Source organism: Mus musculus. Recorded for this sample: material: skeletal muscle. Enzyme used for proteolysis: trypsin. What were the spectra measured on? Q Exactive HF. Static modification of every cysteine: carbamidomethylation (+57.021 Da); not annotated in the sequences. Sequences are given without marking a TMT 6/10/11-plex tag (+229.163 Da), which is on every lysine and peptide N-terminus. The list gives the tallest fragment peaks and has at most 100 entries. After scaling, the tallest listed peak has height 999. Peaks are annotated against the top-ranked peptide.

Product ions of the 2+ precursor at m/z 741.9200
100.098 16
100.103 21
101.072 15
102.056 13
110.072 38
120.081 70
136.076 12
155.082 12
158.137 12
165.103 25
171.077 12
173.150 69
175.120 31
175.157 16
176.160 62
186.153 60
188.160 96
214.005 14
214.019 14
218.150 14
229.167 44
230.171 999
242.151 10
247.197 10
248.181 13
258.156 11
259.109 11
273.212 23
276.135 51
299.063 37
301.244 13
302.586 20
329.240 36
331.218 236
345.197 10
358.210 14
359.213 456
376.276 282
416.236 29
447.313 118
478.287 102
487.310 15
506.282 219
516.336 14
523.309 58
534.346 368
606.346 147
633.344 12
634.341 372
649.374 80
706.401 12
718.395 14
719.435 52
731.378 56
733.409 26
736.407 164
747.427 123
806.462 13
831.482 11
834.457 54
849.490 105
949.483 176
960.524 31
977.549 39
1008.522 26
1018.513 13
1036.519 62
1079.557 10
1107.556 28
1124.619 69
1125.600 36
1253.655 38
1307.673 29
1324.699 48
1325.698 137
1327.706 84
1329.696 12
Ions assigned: 230.171 cleaved tag, 359.213 b1, 634.341 b3, 534.346 y3, 376.276 y1, 331.218 a1, 506.282 b2, 949.483 b6, 736.407 y5, 606.346 a3, 747.427 b4, 447.313 y2, 849.490 y6, 478.287 a2, 649.374 y4, 120.081 immonium F, 1124.619 y8, 1036.519 b7, 834.457 b5, 719.435 a4, 276.135 FQ internal, 977.549 y7, 960.524 y7-NH3, 1107.556 b8, 1008.522 a7, 733.409 prec-NH3 2+, 101.072 immonium Q, 516.336 y3-H2O, 718.395 y5-H2O, 1018.513 b7-H2O, 102.056 immonium E, 806.462 a5, 831.482 y6-H2O, 1079.557 a8, 242.151 QL internal
What it could be: {"EFQLSDSAK": 0.99}
Monoisotopic mass: 1481.8132 Da | Bonds covered: 8 of 8 | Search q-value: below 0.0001 | Organism: Mus musculus | Neutral mass: 1481.825 Da